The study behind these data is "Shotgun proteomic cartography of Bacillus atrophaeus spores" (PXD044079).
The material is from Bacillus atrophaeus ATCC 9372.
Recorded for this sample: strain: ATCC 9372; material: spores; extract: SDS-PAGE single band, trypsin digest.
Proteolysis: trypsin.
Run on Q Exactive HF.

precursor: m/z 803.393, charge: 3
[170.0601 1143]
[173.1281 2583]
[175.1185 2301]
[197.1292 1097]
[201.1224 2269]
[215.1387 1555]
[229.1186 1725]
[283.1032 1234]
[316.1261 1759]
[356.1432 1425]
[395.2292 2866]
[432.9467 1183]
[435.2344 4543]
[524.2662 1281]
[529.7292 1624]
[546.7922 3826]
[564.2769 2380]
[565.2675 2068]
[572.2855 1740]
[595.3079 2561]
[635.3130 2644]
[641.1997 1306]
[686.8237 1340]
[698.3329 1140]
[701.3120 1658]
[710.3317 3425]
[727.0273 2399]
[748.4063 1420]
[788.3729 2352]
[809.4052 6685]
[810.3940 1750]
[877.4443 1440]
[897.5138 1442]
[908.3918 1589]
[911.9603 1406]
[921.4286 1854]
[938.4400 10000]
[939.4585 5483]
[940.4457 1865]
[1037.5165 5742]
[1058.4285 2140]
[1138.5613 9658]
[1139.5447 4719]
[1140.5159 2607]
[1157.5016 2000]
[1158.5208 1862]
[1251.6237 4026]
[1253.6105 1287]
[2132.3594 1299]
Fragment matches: 173.1281 [int TV-CO]; 197.1292 [int LT-H2O]; 201.1224 [int TV]; 215.1387 [int LT]; 229.1186 [int VE]; 316.1261 [b2]; 395.2292 [y3]; 524.2662 [y4]; 529.7292 [b9^2]; 572.2855 [b4]; 595.3079 [y5]; 701.3120 [b5]; 710.3317 [y6]; 809.4052 [y7]; 921.4286 [y8-NH3]; 938.4400 [y8]; 1037.5165 [y9]; 1138.5613 [y10]; 1140.5159 [b10-NH3]; 1157.5016 [b10]; 1251.6237 [y11]
Leading candidate: WEKQEGNEGVLTVEVDAETFK [high]
Modified residues: none
Chemical formula: C106H162N26O38
Intensity explained: 54%
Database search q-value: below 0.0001
Protein's organism: Bacillus atrophaeus
Neutral mass: 2407.157 Da
Order not fixed by the main ion series: W1-E2, K3-Q4, G6-G9, T19-K21